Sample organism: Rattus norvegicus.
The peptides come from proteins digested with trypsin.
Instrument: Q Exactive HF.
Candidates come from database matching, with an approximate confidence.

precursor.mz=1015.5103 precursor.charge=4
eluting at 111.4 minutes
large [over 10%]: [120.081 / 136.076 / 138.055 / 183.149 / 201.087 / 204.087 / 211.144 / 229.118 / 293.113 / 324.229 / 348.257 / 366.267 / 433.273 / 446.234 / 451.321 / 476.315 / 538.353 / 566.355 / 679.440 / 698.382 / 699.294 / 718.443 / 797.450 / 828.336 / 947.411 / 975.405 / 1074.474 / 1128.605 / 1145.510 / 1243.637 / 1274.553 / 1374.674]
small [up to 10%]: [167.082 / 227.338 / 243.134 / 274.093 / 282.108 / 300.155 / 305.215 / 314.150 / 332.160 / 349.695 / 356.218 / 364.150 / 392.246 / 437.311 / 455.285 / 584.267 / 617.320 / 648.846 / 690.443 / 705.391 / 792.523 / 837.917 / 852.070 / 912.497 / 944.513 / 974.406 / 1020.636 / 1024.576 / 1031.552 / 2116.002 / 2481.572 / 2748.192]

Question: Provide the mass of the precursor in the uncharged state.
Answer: In daltons, 4058.012, from (m/z − 1.00728) × 4.

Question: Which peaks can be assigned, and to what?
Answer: Imm-F 120.081 | Imm-Y 136.076 | PL-CO internal 183.149 | AE internal 201.087 | PL internal 211.144 | VE internal 229.118 | LE internal 243.134 | EY internal 293.113 | VAE internal 300.155 | cleaved tag 305.215 | PSF-H2O internal 314.150 | PLL internal 324.229 | PSF internal 332.160 | y3 2+ 349.695 | LLE internal 356.218 | AEY internal 364.150 | b1 433.273 | PLLL internal 437.311 | y1 451.321 | EILV internal 455.285 | y2 538.353 | PLLLE internal 566.355 | b2 584.267 | PLLLEI internal 679.440 | y3 698.382 | b3 699.294 | y4 797.450 | b4 828.336 | y5 944.513 | a5 947.411 | b5 975.405 | y6 1031.552 | b6 1074.474 | y7 1128.605 | b7 1145.510 | y8 1243.637 | b8 1274.553 | y9 1374.674

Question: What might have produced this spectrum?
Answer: [TMTpro]-QC[Trioxidation]DEFVAEYEPLLLEILVEVMDPSFVC[Carbamidomethyl]SK[TMTpro] (prob. 90%)